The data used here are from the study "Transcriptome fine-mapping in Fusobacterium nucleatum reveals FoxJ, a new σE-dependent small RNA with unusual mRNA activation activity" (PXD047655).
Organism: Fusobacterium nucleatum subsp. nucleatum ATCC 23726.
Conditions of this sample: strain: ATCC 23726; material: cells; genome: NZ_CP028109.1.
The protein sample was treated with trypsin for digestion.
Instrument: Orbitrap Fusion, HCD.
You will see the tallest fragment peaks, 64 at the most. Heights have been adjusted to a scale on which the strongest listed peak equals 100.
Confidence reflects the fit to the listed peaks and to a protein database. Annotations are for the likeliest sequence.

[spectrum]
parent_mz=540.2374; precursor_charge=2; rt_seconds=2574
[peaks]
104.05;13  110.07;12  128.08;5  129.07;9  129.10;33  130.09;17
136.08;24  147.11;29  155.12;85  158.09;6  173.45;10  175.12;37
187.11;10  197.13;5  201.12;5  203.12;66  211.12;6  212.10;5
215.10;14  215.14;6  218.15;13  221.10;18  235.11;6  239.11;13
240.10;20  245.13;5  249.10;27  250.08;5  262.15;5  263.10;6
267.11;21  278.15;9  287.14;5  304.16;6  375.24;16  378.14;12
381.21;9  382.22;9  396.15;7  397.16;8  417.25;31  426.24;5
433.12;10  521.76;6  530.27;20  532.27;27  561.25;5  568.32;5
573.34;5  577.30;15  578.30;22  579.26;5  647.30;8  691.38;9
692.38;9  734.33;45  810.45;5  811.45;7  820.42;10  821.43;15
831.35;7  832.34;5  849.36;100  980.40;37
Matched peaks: 175.12 = y1 | 304.16 = y2 | 417.25 = y3 | 532.27 = y4 | 647.30 = y5 | 734.33 = y6 | 849.36 = y7 | 980.40 = y8 | 158.09 = y1-NH3 | 287.14 = y2-NH3 | 831.35 = y7-H2O | 832.34 = y7-NH3 | 203.12 = a2 | 433.12 = int DSDD | 104.05 = imm(M)
Top hit: VMDSDDIER (high)
Modifications: none; Formula: C42H70N12O19S; Monoisotopic mass: 1078.4601 Da; Bonds covered: 8 of 8; Taxon: Fusobacterium nucleatum; Stretches of unproven order: none